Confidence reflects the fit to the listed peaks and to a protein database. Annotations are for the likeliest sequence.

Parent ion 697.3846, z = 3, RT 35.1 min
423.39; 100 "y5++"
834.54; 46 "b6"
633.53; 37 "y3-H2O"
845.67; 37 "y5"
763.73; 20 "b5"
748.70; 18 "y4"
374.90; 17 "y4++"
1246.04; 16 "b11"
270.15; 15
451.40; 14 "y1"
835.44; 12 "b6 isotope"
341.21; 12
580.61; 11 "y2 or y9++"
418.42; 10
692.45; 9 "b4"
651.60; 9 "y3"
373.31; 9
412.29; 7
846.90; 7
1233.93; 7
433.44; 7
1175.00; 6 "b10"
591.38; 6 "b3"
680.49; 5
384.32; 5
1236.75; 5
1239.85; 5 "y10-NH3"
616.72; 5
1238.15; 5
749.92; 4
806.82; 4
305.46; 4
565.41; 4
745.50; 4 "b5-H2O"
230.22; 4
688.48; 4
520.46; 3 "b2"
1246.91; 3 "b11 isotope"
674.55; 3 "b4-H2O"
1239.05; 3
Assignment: (tmtpro)-QSATAAPGDAAPPAEK(tmtpro) (confidence 99%)
Formula: C78[13C]14H150N20[15N]4O30; Bond coverage: 10 of 15; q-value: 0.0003; From protein: Serine/threonine-protein phosphatase 1 regulatory subunit 10 (Ppp1r10, Q80W00); Taxon: Mus musculus; Neutral mass: 2089.132 Da

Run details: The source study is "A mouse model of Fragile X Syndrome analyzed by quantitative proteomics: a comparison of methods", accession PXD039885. Sample source (organism): Mus musculus. The study compares seven quantitative proteomics strategies (label-free DDA, BoxCar, DIA, and several TMTpro methods including MS2, SPS-MS3, real-time search and complementary ion quantification) on cerebellum from wild type and Fmr1 knockout mice, a model of Fragile X Syndrome. Four biological replicates per genotype, each pooled from three mice, were prepared. In TMT runs all samples of both genotypes are multiplexed in one run. Conditions of this sample: material: cerebellum; tmt mix: wild type and Fmr1 knockout. Cleavage enzyme: trypsin. Precursors were fragmented using HCD; instrument: Orbitrap Eclipse. Low-resolution MS/MS; allow 0.5 m/z on fragment masses.